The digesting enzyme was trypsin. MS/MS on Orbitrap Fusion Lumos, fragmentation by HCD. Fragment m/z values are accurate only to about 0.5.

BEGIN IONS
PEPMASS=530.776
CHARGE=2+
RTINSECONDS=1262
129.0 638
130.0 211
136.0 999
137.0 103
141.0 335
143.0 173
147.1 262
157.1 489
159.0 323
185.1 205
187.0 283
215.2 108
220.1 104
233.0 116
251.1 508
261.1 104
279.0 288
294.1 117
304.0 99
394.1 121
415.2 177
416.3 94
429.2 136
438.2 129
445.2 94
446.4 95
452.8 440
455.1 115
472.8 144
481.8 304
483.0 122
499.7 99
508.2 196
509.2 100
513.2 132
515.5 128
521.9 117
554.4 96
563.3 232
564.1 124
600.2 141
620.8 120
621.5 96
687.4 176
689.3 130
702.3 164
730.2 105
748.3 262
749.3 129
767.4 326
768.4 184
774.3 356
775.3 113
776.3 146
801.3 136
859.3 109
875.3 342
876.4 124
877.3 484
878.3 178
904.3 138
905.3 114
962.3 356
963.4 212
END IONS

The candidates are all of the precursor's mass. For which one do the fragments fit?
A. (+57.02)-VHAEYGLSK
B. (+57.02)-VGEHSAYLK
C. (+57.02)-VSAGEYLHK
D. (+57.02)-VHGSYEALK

(+57.02)-VHGSYEALK, option D. Matched b and y ions by option: 6 for A, 5 for B, 5 for C and 10 for D.

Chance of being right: 85%
Ion assignments:
| m/z | ion |
|---|---|
| 147.1 | y(1) |
| 767.4 | y(7) |
| 904.3 | y(8) |
| 452.8 | y(8)++ |
| 157.1 | b(1) |
| 294.1 | b(2) |
| 438.2 | b(4) |
| 730.2 | b(6) |
| 801.3 | b(7) |
| 129.0 | a(1) |
| 521.9 | parent-H2O++ |
| 136.0 | imm(Y) |
| 768.4 | y(7) isotope |